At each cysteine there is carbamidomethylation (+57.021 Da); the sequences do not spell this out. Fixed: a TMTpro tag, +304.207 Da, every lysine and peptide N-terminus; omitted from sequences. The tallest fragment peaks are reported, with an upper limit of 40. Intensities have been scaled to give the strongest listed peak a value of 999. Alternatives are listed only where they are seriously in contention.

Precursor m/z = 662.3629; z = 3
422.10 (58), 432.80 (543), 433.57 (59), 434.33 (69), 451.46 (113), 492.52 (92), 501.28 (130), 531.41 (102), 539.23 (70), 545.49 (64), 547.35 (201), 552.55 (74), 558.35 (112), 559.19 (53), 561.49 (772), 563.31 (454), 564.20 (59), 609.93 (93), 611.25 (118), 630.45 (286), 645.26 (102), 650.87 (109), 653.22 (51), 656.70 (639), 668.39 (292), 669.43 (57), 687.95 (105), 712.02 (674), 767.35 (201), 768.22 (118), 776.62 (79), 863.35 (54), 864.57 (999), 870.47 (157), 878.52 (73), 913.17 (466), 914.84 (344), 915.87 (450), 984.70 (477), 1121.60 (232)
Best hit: EEPPINHPVGCK
Estimated confidence: near certain
Competing matches: none close
Modifications: only the fixed ones
Chemical formula: C75[13C]14H143N19[15N]4O25S
Precursor mass error: -1.4 ppm
Bonds covered: 9 of 11
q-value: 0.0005
Protein match: Box C/D snoRNA protein 1 (ZNHIT6, Q9NWK9)
Protein's organism: Homo sapiens
Precursor neutral mass: 1984.067 Da
Identified fragments:
- y1+, 451.46
- y2+, 611.25
- y3+, 668.39
- y4+, 767.35
- y5+, 864.57
- y5++, 432.80
- y6++, 501.28
- y7++, 558.35
- y10++, 712.02
- y11++, 776.62
- b2+, 563.31
- b5+, 870.47
- b6+, 984.70
- b7+, 1121.60
- b7++, 561.49
- b8++, 609.93
- b10++, 687.95
- b7-H2O++, 552.55
- precursor-H2O+++, 656.70
- b2+ isotope, 564.20
- y3+ isotope, 669.43

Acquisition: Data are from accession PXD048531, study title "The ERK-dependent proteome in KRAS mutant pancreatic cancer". Species: Homo sapiens. Sample details: material: cultured cells; health: pancreatic ductal adenocarcinoma (KRAS mutant); extract: total peptides (global proteome); multiplexed conditions: SCH772984 1 uM vs vehicle (DMSO), 1 h and 24 h; fraction: 15. Enzymatic digestion was performed using trypsin. Acquired on Orbitrap Fusion Lumos with CID. Fragment m/z values are accurate only to about 0.5.